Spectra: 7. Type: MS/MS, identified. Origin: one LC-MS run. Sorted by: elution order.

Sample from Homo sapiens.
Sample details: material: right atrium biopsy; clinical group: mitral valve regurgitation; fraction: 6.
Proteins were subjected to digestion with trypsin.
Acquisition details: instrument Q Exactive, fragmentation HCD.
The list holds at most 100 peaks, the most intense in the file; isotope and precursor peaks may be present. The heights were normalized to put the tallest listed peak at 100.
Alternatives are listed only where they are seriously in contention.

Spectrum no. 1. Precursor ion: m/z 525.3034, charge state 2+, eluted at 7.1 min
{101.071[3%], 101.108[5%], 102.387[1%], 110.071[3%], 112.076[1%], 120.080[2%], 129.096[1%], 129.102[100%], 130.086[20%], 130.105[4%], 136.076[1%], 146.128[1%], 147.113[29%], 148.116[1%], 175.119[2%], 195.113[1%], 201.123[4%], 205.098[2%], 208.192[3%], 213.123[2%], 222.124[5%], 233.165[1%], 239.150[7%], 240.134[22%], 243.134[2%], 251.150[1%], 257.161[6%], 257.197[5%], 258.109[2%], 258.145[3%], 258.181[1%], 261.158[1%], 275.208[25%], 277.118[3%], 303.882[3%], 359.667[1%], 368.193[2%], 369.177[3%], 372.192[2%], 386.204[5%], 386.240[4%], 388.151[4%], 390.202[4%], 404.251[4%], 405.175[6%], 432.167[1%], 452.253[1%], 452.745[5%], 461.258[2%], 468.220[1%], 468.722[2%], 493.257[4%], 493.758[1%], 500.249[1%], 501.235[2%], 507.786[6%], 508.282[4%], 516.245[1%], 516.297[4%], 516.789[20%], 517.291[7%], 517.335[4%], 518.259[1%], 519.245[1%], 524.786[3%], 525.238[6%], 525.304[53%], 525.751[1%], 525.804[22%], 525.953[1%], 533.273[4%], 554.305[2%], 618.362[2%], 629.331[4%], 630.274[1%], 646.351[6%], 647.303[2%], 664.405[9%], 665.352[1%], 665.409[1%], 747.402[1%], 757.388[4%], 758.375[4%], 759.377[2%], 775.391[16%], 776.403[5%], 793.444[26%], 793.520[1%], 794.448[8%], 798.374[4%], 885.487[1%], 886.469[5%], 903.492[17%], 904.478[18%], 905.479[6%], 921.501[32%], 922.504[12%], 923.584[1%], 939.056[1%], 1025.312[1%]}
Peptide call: KQEFLEKK 0.99
Peaks accounted for:
immonium Q	101.07
a1	101.11
immonium F	120.08
y1-18	129.10
y1-17	130.09
y1-18+i	130.11
y1	147.11
y1+i	148.12
int. FL-28	233.17
b2-18	239.15
b2-17	240.13
int. LE	243.13
b2	257.16
y2-18	257.20
int. QE	258.11
int. EK	258.15
y2-17	258.18
int. FL	261.16
y2	275.21
int. EF	277.12
b3-18	368.19
b3-17	369.18
int. EFL-18	372.19
b3	386.20
y3-18	386.24
int. EFL	390.20
y3	404.25
int. QEF	405.18
b7^2	452.25
y7-17^2	452.75
y7^2	461.26
b4-17	516.25
p-18^2	516.30
p-17^2	516.79
p-17^2+i	517.29
y4	517.34
int. QEFL	518.26
int. EFLE	519.25
p^2	525.30
p^2+i	525.80
b4	533.27
a5	618.36
b5-17	629.33
b5	646.35
y5	664.41
y5+i	665.41
a6	747.40
b6-18	757.39
b6-17	758.38
b6-17+i	759.38
b6	775.39
y6	793.44
y6+i	794.45
b7-18	885.49
b7-17	886.47
b7	903.49
y7-17	904.48
y7-17+i	905.48
y7	921.50
y7+i	922.50

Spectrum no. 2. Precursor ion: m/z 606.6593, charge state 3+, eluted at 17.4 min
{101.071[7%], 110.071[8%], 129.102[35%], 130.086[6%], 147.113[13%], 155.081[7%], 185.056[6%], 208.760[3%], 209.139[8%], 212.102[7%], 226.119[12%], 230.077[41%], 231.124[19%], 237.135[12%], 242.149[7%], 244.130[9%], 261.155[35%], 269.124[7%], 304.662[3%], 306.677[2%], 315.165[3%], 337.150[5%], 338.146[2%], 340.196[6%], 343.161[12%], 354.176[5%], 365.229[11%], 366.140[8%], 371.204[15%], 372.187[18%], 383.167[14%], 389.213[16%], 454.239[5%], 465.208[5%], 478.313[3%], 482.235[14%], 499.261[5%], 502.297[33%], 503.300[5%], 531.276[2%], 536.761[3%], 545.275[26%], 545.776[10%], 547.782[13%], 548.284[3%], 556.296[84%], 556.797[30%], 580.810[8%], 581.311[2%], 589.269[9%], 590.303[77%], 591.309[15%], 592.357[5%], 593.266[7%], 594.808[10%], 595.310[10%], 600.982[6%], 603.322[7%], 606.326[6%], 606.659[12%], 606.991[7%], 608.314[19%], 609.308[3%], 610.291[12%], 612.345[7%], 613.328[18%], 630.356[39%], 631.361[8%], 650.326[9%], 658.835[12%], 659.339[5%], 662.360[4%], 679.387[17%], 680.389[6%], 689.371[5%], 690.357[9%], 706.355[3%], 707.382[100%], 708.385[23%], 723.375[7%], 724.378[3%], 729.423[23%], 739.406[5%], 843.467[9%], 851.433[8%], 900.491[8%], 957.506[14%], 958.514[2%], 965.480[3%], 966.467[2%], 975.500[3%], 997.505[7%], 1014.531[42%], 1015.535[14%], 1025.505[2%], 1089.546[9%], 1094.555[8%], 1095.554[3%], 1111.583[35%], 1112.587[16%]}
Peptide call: DNIKHVPGGGNVQIQNK 0.99
Peaks accounted for:
immonium Q	101.07
immonium H	110.07
y1-18	129.10
y1-17	130.09
y1	147.11
int. PG	155.08
int. HV-28	209.14
int. PGG	212.10
b2	230.08
int. HV	237.14
int. QI	242.15
y2-17	244.13
y2	261.16
int. PGGG	269.12
b5^2	304.66
a3	315.17
b3	343.16
int. KHV	365.23
y3-18	371.20
y3-17	372.19
int. PGGGN	383.17
y3	389.21
int. IKHV	478.31
int. PGGGNV	482.24
y4	502.30
y4+i	503.30
b11-17^2	536.76
b11^2	545.28
b11^2+i	545.78
y11-17^2	547.78
y11-17^2+i	548.28
y11^2	556.30
y11^2+i	556.80
b5-18	590.30
b5-18+i	591.31
b12^2	594.81
b12^2+i	595.31
p-17^3	600.98
p^3	606.66
p^3+i	606.99
b5	608.31
y5-17	613.33
y5	630.36
y5+i	631.36
b13-17^2	650.33
b13^2	658.84
b13^2+i	659.34
a6	679.39
a6+i	680.39
b6-18	689.37
b6-17	690.36
b6	707.38
b6+i	708.39
y6	729.42
y7	843.47
y8	900.49
y9	957.51
y9+i	958.51
b10	975.50
y10-17	997.51
y10	1014.53
y10+i	1015.54
b11	1089.55
y11-17	1094.56
y11-17+i	1095.55
y11	1111.58
y11+i	1112.59

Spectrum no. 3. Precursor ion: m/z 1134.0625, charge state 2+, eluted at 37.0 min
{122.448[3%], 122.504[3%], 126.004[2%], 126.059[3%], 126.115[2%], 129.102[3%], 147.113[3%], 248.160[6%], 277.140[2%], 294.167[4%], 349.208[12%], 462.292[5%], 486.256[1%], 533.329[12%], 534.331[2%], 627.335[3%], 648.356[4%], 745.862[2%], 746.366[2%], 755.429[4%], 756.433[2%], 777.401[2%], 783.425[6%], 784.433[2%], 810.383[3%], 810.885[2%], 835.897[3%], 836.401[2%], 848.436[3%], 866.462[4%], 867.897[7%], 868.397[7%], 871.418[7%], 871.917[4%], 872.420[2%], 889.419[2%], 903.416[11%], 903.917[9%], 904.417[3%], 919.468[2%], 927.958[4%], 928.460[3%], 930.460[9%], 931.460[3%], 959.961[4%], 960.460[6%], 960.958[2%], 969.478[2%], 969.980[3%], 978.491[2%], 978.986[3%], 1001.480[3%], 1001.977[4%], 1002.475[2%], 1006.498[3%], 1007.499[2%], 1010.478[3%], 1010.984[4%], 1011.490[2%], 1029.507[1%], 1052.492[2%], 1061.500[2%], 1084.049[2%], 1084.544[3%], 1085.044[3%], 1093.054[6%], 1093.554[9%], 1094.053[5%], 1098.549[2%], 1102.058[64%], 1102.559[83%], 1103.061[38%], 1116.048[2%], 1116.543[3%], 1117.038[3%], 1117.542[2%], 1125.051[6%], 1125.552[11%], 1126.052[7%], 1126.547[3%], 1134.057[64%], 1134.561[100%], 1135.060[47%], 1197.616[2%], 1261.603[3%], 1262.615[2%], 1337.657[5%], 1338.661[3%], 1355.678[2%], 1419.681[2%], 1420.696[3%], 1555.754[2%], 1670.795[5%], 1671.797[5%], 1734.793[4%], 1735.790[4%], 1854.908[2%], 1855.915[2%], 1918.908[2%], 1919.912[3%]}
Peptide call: HRGYLGVM(+15.99)PAYSAAEDALTTK 0.99
Peaks accounted for:
y1-18	129.10
y1	147.11
y2	248.16
b2-17	277.14
b2	294.17
y3	349.21
y4	462.29
y5	533.33
y5+i	534.33
b5	627.34
y6	648.36
b14^2	745.86
b14^2+i	746.37
a7	755.43
a7+i	756.43
y7	777.40
b7	783.43
b7+i	784.43
b15^2	810.38
b15^2+i	810.89
y8	848.44
b8-64	866.46
b16^2	867.90
b16^2+i	868.40
b17^2	903.42
b17^2+i	903.92
b17^2+2i	904.42
y9	919.47
b8	930.46
b8+i	931.46
b18^2	959.96
b18^2+i	960.46
b18^2+2i	960.96
b19-18^2	1001.48
b19-18^2+i	1001.98
b19-18^2+2i	1002.48
y10	1006.50
y10+i	1007.50
b19^2	1010.48
b19^2+i	1010.98
b19^2+2i	1011.49
b20-17^2	1052.49
b10	1098.55
p-64^2	1102.06
p-64^2+i	1102.56
p-64^2+2i	1103.06
p-18^2	1125.05
p-17^2	1125.55
p-17^2+i	1126.05
p-17^2+2i	1126.55
p^2	1134.06
p^2+i	1134.56
p^2+2i	1135.06
b11-64	1197.62
b11	1261.60
b11+i	1262.62
y13	1337.66
y13+i	1338.66
b13-64	1355.68
b13	1419.68
y14-64	1420.70
b15-64	1555.75
b16-64	1670.80
b16-64+i	1671.80
b16	1734.79
b16+i	1735.79
b18-64	1854.91
b18-64+i	1855.92
b18	1918.91
b18+i	1919.91

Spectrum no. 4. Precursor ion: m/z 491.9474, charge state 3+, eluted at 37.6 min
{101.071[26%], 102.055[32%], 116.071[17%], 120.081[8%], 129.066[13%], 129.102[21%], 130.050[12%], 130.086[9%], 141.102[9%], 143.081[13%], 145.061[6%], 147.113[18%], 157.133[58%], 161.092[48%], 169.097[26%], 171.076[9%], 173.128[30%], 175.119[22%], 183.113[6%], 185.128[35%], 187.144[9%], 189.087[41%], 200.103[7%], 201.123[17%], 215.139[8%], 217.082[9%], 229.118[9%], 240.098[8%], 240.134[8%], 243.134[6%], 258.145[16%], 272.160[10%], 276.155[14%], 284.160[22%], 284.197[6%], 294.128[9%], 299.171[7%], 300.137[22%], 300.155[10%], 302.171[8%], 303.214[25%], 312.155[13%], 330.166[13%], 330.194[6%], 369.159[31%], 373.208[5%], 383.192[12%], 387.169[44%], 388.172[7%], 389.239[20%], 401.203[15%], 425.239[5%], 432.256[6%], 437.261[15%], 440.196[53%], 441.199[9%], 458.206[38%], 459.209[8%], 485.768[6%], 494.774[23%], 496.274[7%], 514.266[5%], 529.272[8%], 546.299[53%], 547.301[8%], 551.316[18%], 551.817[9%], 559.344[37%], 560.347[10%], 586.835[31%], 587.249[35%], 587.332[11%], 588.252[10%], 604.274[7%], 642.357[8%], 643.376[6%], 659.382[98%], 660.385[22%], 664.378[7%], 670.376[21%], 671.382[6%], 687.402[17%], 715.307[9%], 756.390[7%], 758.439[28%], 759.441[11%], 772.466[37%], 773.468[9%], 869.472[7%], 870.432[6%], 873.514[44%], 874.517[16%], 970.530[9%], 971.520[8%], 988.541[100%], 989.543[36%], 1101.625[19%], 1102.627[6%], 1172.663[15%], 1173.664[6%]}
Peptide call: TSIETNIRVALEK 0.90
Peaks accounted for:
immonium E	102.06
y1-18	129.10
y1-17	130.09
y1	147.11
a2	161.09
b2-18	171.08
b2	189.09
y2-18	258.15
y2	276.16
b3-18	284.16
b3	302.17
y3	389.24
y5	559.34
y5+i	560.35
y10^2	586.84
y10^2+i	587.33
y11^2	643.38
y10	1172.66
y10+i	1173.66

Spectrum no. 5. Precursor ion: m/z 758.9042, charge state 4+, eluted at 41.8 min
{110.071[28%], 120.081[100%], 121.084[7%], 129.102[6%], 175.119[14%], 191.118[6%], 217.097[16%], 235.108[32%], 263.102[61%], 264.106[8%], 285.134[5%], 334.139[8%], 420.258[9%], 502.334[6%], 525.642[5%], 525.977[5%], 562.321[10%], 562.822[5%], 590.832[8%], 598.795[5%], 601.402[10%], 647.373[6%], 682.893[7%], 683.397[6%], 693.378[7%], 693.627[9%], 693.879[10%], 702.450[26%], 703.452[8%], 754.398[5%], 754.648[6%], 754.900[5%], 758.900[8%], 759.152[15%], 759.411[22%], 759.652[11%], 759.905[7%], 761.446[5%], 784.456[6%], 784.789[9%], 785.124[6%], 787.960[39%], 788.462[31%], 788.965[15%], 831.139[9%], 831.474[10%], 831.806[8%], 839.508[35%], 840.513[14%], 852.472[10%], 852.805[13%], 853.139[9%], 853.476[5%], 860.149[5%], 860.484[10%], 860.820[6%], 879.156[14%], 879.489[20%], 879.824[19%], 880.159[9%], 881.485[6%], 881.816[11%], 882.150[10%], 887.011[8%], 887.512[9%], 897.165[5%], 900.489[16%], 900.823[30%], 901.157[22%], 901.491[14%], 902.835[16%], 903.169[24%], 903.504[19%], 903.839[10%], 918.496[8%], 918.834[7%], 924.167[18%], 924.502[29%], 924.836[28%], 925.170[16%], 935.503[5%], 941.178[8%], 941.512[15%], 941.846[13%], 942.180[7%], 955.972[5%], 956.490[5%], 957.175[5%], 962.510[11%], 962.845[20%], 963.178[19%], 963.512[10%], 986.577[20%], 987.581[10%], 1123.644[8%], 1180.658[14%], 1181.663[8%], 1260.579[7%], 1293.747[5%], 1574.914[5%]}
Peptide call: FDAGSGM(+15.99)ATIRHPTPLALGHFHTVTLLR 0.99
Peaks accounted for:
immonium H	110.07
immonium F	120.08
immonium F+i	121.08
y1	175.12
a2	235.11
b2	263.10
b2+i	264.11
int. HF	285.13
b3	334.14
y7^2	420.26
y4	502.33
y14^3	525.64
y14^3+i	525.98
y9^2	562.32
y9^2+i	562.82
y10^2	590.83
y5	601.40
y11^2	647.37
y12^2	682.89
y12^2+i	683.40
y26^4	693.38
y26^4+i	693.63
y26^4+2i	693.88
y6	702.45
y6+i	703.45
p-18^4	754.40
p-17^4	754.65
p-17^4+i	754.90
p^4	758.90
p^4+i	759.15
y21^3	784.46
y21^3+i	784.79
y21^3+2i	785.12
y14^2	787.96
y14^2+i	788.46
y14^2+2i	788.97
y7	839.51
y7+i	840.51
y23^3	852.47
y23^3+i	852.81
y23^3+2i	853.14
y23^3+3i	853.48
y24^3	881.49
y24^3+i	881.82
y24^3+2i	882.15
y16^2	887.01
y16^2+i	887.51
y25^3	900.49
y25^3+i	900.82
y25^3+2i	901.16
y25^3+3i	901.49
y26^3	924.17
y26^3+i	924.50
y26^3+2i	924.84
y26^3+3i	925.17
y27^3	962.51
y27^3+i	962.85
y27^3+2i	963.18
y27^3+3i	963.51
y8	986.58
y8+i	987.58
y9	1123.64
y10	1180.66
y10+i	1181.66
b12	1260.58
y11	1293.75
y14	1574.91

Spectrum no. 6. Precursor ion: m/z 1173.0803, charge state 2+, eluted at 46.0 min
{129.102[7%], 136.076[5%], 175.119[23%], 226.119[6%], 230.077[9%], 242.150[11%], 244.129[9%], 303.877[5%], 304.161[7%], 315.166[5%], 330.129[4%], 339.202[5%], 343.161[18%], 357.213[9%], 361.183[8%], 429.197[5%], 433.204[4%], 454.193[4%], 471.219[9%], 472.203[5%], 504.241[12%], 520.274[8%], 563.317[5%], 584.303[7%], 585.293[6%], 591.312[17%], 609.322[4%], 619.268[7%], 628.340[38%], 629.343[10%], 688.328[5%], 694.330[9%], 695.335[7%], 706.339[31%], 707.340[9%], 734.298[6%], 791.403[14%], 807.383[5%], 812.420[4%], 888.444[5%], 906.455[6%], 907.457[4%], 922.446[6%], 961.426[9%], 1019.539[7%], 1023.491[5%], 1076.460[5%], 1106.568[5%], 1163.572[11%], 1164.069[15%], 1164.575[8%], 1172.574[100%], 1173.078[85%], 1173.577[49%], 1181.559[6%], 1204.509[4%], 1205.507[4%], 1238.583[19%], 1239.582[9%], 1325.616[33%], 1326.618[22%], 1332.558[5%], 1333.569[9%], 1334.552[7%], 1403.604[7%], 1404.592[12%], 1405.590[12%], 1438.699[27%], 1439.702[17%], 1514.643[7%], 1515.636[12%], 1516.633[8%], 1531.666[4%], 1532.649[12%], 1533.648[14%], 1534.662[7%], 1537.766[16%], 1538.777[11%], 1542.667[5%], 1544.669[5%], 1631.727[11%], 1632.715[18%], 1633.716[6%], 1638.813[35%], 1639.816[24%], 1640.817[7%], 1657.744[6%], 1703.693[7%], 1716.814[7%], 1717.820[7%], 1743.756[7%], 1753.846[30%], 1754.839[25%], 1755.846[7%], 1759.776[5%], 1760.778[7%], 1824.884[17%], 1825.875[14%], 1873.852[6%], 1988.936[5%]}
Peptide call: KDLYANTVLSGGSTM(+15.99)YPGIADR 0.90
Peaks accounted for:
immonium Y	136.08
y1	175.12
b2-18	226.12
b2	244.13
b3-18	339.20
b3	357.21
y3	361.18
b4	520.27
a5	563.32
b5	591.31
y6	628.34
y6+i	629.34
b6-17	688.33
y7	791.40
b8-17	888.44
p^2	1173.08
p^2+i	1173.58
y19	1988.94

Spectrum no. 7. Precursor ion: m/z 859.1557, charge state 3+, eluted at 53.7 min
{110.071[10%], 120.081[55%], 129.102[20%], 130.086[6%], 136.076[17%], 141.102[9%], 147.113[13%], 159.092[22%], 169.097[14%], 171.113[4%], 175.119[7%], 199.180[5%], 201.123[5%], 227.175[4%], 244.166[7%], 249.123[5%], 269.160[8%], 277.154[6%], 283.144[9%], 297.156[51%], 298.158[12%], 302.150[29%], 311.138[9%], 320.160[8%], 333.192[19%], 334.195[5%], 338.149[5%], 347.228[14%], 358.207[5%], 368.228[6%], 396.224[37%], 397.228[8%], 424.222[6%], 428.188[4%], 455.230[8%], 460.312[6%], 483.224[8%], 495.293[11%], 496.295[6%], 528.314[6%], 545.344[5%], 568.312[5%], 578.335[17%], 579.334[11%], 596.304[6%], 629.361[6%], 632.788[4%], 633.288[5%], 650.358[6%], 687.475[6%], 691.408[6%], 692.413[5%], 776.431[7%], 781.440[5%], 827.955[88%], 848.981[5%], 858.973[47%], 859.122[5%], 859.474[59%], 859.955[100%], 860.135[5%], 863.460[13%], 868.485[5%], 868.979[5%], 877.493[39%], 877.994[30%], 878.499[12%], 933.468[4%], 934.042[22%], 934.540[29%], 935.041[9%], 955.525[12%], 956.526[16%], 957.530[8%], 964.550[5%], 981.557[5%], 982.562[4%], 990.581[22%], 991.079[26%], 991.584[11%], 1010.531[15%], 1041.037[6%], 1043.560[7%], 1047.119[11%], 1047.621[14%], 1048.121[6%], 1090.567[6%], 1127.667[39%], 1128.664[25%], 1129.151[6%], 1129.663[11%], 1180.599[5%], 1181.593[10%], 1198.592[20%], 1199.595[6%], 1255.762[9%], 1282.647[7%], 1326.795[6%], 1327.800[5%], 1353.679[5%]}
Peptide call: ATFYLLIGNANAAKPDLDKVISLK 0.99
Peaks accounted for:
immonium F	120.08
y1-18	129.10
y1-17	130.09
immonium Y	136.08
y1	147.11
b3-18	302.15
b3	320.16
y3	347.23
int. AAKP	368.23
int. FYL	424.22
a4	455.23
y4	460.31
b4	483.22
a5	568.31
b5	596.30
y6	687.48
y16^2	848.98
y17-18^2	868.49
y17-18^2+i	868.98
y17^2	877.49
y17^2+i	877.99
y17^2+2i	878.50
y18^2	934.04
y18^2+i	934.54
y18^2+2i	935.04
y19^2	990.58
y19^2+i	991.08
y19^2+2i	991.58
y20^2	1047.12
y20^2+i	1047.62
y20^2+2i	1048.12
y10	1127.67
y10+i	1128.66
y10+2i	1129.66
y11	1255.76
y12	1326.80
y12+i	1327.80